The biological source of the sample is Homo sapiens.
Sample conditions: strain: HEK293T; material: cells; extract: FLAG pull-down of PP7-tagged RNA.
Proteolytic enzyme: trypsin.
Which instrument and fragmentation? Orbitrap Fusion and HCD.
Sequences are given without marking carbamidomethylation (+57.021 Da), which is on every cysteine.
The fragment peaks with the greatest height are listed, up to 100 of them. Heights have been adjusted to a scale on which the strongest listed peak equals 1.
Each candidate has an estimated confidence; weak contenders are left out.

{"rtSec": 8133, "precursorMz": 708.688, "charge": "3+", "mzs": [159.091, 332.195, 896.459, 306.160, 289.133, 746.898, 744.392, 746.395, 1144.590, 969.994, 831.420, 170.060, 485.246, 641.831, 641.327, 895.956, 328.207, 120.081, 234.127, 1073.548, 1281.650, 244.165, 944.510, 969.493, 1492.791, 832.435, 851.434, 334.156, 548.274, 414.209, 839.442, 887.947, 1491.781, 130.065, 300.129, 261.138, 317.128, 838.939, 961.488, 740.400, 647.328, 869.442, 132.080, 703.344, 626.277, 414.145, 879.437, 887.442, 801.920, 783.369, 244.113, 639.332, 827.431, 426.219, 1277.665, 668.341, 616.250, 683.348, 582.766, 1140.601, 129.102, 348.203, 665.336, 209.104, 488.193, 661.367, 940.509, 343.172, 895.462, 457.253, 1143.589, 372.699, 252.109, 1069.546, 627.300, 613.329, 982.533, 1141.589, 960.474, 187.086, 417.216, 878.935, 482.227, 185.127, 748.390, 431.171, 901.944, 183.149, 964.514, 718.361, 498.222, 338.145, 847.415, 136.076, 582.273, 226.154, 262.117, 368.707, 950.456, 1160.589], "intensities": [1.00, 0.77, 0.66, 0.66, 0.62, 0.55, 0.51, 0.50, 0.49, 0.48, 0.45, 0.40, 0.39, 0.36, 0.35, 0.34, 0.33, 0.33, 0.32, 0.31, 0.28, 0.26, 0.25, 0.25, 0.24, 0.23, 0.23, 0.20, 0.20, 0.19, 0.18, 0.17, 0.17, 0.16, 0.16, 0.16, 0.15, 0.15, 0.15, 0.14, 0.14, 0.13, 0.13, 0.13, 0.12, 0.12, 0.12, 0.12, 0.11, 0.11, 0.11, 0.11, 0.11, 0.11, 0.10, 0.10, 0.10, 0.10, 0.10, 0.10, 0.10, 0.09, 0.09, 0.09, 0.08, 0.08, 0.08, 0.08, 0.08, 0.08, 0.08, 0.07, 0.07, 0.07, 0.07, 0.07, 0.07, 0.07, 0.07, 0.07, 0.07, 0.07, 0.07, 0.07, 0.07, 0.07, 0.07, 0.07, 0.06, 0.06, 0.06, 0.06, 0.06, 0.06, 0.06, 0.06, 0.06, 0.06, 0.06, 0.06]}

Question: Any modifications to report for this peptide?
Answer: Yes, this peptide carries a heavy SILAC label on R18.

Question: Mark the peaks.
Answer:
- y1 +R[+10.0083], 185.13
- y2 +F, 332.20
- y4 +TD, 548.27
- y6 +PV, 744.39
- y6^2+, 372.70
- y7 +S, 831.42
- y8 +L, 944.51
- y9 +E, 1073.55
- y10 +A, 1144.59
- y11 +H, 1281.65
- y11^2+, 641.33
- y13 +PI, 1491.78
- y13^2+, 746.40
- y15^2+ +GQ, 838.94
- y16^2+ +N, 895.96
- y17^2+ +F, 969.49
- b2 +WF, 334.16
- y14-NH3^2+, 801.92
- y16-NH3^2+, 887.44
- y17-H2O^2+, 960.47
- b3-NH3, 431.17
- b4-NH3, 488.19
- b5-NH3, 616.25
- b8-NH3^2+, 482.23
- b10-NH3^2+, 582.27
- a2, 306.16
- int(HA), 209.10
- int(FN), 262.12
- int(NGQ), 300.13
- int(HAE), 338.15
- int(PIH), 348.20
- int(PIHAEL), 661.37
- imm(F), 120.08
- imm(W), 159.09
- y11^2+ isotope, 641.83
- y13^2+ isotope, 746.90
- y15^2+ isotope, 839.44
- y16-NH3^2+ isotope, 887.95
- y16^2+ isotope, 896.46
- y17^2+ isotope, 969.99
- y13 isotope, 1492.79

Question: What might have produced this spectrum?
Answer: WFNGQPIHAELSPVTDFR[+10.0083] (almost certain)

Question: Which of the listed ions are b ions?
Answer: b2.

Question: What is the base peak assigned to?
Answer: m/z 159.091 is identified as imm(W), representing the immonium ion of tryptophan.

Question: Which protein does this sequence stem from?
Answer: Splicing factor U2AF 35 kDa subunit (U2AF1, Q01081), residues 134 to 151.

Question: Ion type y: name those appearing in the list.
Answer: y1, y2, y4, y6, y7, y8, y9, y10, y11, y13, y15, y16 and y17.